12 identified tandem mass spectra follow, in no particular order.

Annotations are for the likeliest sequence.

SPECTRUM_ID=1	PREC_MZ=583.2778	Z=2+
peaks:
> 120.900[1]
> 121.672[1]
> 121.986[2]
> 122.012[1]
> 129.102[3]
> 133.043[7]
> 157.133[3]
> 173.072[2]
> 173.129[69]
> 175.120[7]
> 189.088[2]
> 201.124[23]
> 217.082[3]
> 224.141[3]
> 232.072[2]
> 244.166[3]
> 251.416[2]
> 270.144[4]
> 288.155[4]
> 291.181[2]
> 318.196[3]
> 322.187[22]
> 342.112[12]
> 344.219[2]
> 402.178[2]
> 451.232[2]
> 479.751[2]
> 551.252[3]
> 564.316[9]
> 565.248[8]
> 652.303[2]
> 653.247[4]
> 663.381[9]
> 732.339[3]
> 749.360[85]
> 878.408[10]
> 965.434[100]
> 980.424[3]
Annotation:
- y1, 175.120
- y2, 322.187
- y4, 551.252
- y5, 652.303
- y6, 749.360
- y7, 878.408
- y8, 965.434
- b2, 201.124
- b3, 288.155
- y6-NH3, 732.339
- b3-H2O, 270.144
- a2, 173.129
- int SE-CO, 189.088
- int SE, 217.082
Putative IDs:
  TVSEPTNDFR | 99%
Formula: C49H76N14O19; Precursor mass error: -0.1 ppm; Neutral mass: 1164.541 Da

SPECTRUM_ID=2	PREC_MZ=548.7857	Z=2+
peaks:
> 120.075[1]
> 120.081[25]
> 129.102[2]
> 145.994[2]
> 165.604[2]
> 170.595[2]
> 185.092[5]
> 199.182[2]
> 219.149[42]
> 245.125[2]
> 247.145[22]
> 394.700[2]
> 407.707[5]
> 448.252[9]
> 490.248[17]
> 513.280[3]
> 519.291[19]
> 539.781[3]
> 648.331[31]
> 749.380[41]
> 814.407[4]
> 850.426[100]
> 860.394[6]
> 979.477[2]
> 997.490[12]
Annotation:
- y4, 448.252
- y5, 519.291
- y6, 648.331
- y7, 749.380
- y8, 850.426
- y9, 997.490
- b2, 247.145
- y2-NH3, 245.125
- y9-H2O, 979.477
- y9-H2O++, 490.248
- a2, 219.149
- p-H2O++, 539.781
- Imm-F, 120.081
Putative IDs:
  VFTTEASVSR | 99%
Formula: C47H77N13O17; Precursor mass error: +0.7 ppm; Neutral mass: 1095.557 Da

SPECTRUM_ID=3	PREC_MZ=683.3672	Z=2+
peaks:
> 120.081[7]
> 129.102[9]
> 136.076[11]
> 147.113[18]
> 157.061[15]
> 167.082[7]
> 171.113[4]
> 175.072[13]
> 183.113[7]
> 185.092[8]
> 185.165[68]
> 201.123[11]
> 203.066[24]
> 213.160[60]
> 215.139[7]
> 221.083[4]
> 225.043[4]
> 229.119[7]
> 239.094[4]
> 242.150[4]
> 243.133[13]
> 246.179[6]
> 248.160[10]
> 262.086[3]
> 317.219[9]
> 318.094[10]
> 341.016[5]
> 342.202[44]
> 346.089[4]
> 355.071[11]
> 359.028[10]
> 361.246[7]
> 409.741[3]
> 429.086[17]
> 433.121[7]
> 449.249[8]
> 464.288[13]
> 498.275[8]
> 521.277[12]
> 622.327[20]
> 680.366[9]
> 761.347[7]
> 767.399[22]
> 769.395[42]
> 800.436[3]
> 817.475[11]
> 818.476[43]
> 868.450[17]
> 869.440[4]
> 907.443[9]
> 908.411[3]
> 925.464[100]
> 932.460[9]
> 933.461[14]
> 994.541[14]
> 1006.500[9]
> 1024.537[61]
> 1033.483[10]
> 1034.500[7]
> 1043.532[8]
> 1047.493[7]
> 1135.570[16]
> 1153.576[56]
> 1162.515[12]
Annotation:
- y1, 147.113
- y2, 246.179
- y3, 317.219
- y4, 464.288
- y6, 680.366
- y7, 767.399
- y8, 868.450
- y9, 925.464
- y10, 1024.537
- y11, 1153.576
- b2, 213.160
- b3, 342.202
- y1-H2O, 129.102
- y9-H2O, 907.443
- y11-H2O, 1135.570
- a2, 185.165
- int SS-H2O, 157.061
- int AV, 171.113
- int SS, 175.072
- int EV-CO, 201.123
- int LE-CO, 215.139
- int EV, 229.119
- int LE, 243.133
- Imm-F, 120.081
Putative IDs:
  VLEVGTSSEFAVK | 99%
Formula: C61H100N14O21; Precursor mass error: +0.8 ppm; Neutral mass: 1364.720 Da

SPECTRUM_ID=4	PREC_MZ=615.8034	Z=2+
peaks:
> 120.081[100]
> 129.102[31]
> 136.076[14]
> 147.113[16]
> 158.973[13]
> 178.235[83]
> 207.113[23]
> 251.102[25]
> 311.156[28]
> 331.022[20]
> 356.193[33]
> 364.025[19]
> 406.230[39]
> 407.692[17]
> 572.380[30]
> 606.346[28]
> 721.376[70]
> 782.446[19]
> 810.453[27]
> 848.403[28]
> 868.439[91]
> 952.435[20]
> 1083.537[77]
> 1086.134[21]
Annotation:
- y1, 147.113
- y4, 406.230
- y6, 606.346
- y7, 721.376
- y8, 868.439
- y10, 1083.537
- y1-H2O, 129.102
- a2, 207.113
- Imm-F, 120.081
Putative IDs:
  FSQFDTVSTAK | 99%
Formula: C55H83N13O19; Precursor mass error: -0.5 ppm; Neutral mass: 1229.592 Da

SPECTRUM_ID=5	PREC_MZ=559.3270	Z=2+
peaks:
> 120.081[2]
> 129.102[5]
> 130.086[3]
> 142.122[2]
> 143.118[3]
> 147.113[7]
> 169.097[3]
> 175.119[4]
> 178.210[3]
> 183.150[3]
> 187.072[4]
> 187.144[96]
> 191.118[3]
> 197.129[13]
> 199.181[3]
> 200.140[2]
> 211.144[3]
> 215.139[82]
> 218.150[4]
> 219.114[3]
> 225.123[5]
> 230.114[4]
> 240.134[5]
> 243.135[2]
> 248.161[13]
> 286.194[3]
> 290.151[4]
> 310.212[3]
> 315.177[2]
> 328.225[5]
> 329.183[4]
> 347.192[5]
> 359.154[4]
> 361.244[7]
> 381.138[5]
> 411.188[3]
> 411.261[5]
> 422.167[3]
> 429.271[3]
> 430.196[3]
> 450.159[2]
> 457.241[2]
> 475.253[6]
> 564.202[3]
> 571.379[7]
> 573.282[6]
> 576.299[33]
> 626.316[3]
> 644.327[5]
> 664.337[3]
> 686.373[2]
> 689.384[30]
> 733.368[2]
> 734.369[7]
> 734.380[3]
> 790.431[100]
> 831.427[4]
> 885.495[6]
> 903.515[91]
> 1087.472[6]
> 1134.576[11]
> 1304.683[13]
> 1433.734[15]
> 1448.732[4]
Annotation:
- y1, 147.113
- y2, 218.150
- y3, 347.192
- y4, 475.253
- y5, 576.299
- y6, 689.384
- y7, 790.431
- y8, 903.515
- b2, 215.139
- b3, 328.225
- b4, 429.271
- y1-H2O, 129.102
- y1-NH3, 130.086
- y2-H2O, 200.140
- y3-H2O, 329.183
- y4-H2O, 457.241
- b2-H2O, 197.129
- b3-H2O, 310.212
- b4-H2O, 411.261
- a2, 187.144
- int TQ, 230.114
- int TQE, 359.154
- int TQEA, 430.196
Putative IDs:
  TLITITQEAK | 99%
Formula: C49H88N12O17; Precursor mass error: +0.4 ppm; Neutral mass: 1116.639 Da

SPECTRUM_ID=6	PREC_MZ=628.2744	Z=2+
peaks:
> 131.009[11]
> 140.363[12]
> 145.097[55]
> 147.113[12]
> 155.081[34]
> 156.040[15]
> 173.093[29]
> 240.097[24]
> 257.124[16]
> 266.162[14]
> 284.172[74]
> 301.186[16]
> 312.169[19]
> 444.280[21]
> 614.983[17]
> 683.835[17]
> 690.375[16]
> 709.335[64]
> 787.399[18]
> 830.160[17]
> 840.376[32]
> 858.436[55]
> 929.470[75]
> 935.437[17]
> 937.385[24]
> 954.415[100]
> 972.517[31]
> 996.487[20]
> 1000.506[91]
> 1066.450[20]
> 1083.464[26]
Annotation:
- y1, 147.113
- y2, 284.172
- y5, 709.335
- y6, 840.376
- y7, 954.415
- y8, 1083.464
- b2, 173.093
- y2-H2O, 266.162
- y7-NH3, 937.385
- y8-NH3, 1066.450
- b2-H2O, 155.081
- a2, 145.097
Putative IDs:
  ATENMDFYHK | 99%
Formula: C55H78N14O18S; Precursor mass error: +0.3 ppm; Neutral mass: 1254.534 Da

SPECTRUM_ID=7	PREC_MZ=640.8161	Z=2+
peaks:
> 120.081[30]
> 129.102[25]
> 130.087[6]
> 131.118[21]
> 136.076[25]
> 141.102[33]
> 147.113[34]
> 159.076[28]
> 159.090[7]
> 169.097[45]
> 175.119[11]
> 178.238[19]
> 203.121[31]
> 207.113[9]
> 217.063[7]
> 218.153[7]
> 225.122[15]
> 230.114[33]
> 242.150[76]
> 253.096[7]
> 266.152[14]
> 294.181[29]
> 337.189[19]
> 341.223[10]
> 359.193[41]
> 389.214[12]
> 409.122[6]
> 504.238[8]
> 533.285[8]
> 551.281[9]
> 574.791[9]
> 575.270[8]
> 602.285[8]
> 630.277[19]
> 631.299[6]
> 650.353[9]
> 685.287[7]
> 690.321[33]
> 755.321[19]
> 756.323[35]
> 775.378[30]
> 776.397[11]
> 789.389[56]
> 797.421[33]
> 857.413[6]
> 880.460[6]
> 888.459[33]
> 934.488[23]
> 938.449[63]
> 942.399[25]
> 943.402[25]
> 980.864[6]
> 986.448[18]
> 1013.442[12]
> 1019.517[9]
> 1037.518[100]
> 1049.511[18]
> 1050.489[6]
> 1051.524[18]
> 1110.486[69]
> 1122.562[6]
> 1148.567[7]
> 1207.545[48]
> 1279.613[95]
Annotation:
- y1, 147.113
- y2, 218.153
- y4, 389.214
- y5, 504.238
- y6, 690.321
- y7, 789.389
- y8, 888.459
- y9, 1051.524
- y10, 1122.562
- b2, 159.076
- b3, 230.114
- y1-H2O, 129.102
- y1-NH3, 130.087
- Imm-Y, 136.076
- Imm-W, 159.090
Putative IDs:
  SAAYVVWDNGAK | 99%
Formula: C58H85N15O18; Precursor mass error: -1.6 ppm; Neutral mass: 1279.618 Da

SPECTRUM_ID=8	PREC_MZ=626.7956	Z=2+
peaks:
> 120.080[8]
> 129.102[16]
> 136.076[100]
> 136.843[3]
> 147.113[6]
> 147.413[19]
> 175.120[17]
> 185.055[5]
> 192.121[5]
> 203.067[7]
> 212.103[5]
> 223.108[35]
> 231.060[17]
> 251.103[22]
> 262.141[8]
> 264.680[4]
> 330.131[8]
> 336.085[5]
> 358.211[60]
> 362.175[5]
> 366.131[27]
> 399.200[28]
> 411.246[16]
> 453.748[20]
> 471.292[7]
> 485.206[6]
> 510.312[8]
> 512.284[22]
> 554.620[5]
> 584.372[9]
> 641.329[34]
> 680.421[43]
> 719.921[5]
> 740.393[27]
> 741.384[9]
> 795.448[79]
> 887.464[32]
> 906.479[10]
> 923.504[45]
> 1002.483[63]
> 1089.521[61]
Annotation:
- y1, 147.113
- y2, 262.141
- y3, 399.200
- y4, 512.284
- y5, 641.329
- y6, 740.393
- y7, 887.464
- y8, 1002.483
- y9, 1089.521
- b2, 251.103
- b3, 366.131
- y1-H2O, 129.102
- a2, 223.108
- int SD-H2O, 185.055
- int SD, 203.067
- Imm-F, 120.080
- Imm-Y, 136.076
Putative IDs:
  YSDFVELHDK | 99%
Formula: C57H81N13O19; Precursor mass error: -0.4 ppm; Neutral mass: 1251.577 Da

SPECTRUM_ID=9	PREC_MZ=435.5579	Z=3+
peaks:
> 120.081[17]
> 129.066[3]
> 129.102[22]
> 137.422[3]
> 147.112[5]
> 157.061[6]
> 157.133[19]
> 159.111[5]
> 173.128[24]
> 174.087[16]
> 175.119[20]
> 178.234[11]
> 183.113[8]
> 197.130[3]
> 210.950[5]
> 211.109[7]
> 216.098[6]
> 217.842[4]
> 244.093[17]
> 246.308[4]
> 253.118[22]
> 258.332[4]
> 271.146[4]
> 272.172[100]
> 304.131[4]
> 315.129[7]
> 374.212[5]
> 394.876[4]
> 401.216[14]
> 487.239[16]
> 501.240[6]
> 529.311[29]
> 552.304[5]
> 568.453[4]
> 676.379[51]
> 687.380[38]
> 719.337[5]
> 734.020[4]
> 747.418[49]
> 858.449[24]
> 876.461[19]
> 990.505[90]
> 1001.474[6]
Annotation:
- y1, 175.119
- y2, 272.172
- y3, 401.216
- y4, 529.311
- y5, 676.379
- y6, 747.418
- y6++, 374.212
- y7, 876.461
- y8, 990.505
- y7-H2O, 858.449
- y8-NH3++, 487.239
- a2, 174.087
- int NE-CO, 216.098
- int NE, 244.093
- int NEA, 315.129
- Imm-F, 120.081
Putative IDs:
  NSINEAFKEPR | 99%
Formula: C56H89N17O19; Precursor mass error: -0.1 ppm; Neutral mass: 1303.652 Da

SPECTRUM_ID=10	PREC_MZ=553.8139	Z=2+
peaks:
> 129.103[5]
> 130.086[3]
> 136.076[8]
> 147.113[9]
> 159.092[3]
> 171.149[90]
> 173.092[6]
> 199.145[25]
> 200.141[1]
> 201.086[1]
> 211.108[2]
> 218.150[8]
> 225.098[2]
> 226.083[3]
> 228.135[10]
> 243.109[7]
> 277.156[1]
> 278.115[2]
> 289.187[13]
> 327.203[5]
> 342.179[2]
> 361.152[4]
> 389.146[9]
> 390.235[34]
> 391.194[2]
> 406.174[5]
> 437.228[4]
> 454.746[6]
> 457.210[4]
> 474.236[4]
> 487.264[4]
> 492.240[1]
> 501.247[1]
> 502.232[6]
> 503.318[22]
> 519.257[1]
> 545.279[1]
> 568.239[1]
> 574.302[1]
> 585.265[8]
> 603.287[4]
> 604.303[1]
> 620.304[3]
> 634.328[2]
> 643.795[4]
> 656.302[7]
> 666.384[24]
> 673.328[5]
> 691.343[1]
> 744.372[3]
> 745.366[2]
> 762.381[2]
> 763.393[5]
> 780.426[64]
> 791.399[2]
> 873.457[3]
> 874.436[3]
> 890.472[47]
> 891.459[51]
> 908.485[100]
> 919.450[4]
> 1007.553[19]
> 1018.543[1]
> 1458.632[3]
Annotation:
- y1, 147.113
- y2, 218.150
- y3, 289.187
- y4, 390.235
- y5, 503.318
- y6, 666.384
- y7, 780.426
- y8, 908.485
- y8++, 454.746
- y9, 1007.553
- b2, 199.145
- b3, 327.203
- b5, 604.303
- y1-H2O, 129.103
- y1-NH3, 130.086
- y2-H2O, 200.141
- y7-NH3, 763.393
- y8-H2O, 890.472
- y8-NH3, 891.459
- a2, 171.149
- int TA, 173.092
- int VQ, 228.135
- int QN, 243.109
- int YL, 277.156
- int NY, 278.115
- int VQN, 342.179
- int QNY, 406.174
- int QNYL, 519.257
- Imm-Y, 136.076
Putative IDs:
  VVQNYLTAAK | 99%
Formula: C50H83N13O15; Precursor mass error: +0.1 ppm; Neutral mass: 1105.613 Da

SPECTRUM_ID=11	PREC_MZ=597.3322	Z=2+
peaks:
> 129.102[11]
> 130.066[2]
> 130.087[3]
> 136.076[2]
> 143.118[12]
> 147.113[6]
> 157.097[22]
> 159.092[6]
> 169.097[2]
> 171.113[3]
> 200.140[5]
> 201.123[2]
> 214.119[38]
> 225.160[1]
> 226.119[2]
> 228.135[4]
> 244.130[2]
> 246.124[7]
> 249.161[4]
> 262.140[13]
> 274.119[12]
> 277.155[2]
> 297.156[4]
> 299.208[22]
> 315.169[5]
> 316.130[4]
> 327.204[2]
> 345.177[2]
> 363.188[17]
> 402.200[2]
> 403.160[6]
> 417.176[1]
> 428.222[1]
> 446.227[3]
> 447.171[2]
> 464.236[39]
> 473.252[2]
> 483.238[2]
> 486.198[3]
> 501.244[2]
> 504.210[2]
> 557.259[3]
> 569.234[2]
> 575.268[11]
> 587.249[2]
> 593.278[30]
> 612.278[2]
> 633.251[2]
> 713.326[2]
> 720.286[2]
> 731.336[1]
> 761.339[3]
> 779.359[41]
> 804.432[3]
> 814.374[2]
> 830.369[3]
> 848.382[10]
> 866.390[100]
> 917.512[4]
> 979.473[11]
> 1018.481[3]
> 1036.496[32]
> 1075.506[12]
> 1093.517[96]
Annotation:
- y1, 147.113
- y6, 804.432
- y7, 917.512
- b2, 277.155
- y1-H2O, 129.102
- y1-NH3, 130.087
- y4-NH3, 473.252
- a2, 249.161
- Imm-Y, 136.076
- Imm-W, 159.092
Putative IDs:
  LYLWQIETK | 90%
Formula: C58H88N12O15; Precursor mass error: +0.5 ppm; Neutral mass: 1192.650 Da

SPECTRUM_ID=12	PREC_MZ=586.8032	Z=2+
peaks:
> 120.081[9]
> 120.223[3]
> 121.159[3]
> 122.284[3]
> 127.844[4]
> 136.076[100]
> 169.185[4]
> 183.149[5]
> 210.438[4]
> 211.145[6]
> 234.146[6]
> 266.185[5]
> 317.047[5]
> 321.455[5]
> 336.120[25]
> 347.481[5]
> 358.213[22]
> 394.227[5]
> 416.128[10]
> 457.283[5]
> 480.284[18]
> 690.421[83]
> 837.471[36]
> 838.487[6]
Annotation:
- y2, 234.146
- y4, 480.284
- y6, 690.421
- b3, 336.120
- int PI-CO, 183.149
- int PI, 211.145
- int FPI, 358.213
- int PIFV, 457.283
- Imm-F, 120.081
- Imm-Y, 136.076
Putative IDs:
  DGYFPIFVSK | 90%
Formula: C58H81N11O15; Precursor mass error: +0.4 ppm; Neutral mass: 1171.592 Da

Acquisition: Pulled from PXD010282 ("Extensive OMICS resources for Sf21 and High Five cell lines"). Organisms in this study: Spodoptera frugiperda and Trichoplusia ni. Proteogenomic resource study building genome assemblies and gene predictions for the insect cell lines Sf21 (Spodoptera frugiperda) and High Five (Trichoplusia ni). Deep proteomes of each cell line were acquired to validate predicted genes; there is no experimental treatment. Peptides were generated by digestion with trypsin. The software merged each recognised isotope cluster into one peak at charge 1.